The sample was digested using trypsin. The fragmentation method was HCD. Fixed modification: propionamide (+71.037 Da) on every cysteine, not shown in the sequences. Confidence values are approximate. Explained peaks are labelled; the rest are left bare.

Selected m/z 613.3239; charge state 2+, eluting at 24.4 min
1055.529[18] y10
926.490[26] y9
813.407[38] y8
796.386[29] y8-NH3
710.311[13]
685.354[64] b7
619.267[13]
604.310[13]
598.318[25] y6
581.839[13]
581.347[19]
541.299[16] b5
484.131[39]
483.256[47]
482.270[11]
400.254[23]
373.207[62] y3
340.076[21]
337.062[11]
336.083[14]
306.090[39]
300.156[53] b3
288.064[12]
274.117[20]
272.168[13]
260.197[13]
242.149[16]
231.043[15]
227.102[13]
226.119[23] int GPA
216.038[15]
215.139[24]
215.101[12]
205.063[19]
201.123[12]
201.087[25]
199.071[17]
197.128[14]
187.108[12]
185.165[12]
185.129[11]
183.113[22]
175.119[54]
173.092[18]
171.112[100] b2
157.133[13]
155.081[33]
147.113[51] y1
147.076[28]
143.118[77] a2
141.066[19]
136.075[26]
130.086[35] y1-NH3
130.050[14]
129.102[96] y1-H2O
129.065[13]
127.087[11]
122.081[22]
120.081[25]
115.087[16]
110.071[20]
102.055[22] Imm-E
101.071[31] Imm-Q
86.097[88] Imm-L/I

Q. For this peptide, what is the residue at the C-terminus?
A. K, that is, lysine.

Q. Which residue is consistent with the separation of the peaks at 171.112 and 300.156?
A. Gap 129.044: glutamate (E), residue mass 129.043.

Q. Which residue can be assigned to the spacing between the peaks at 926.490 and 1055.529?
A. The residue mass of glutamate (E) is 129.043, which matches the gap of 129.039.

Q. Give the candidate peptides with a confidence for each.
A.
  VAELQSGPAPEK [near certain]

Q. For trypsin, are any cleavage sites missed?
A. Missed cleavages: none.

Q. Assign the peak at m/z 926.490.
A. m/z: 926.490 | Ion: y9 | Description: the last 9 residues (LQSGPAPEK), charge 1+

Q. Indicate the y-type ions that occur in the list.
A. y1, y3, y6, y8, y9 and y10.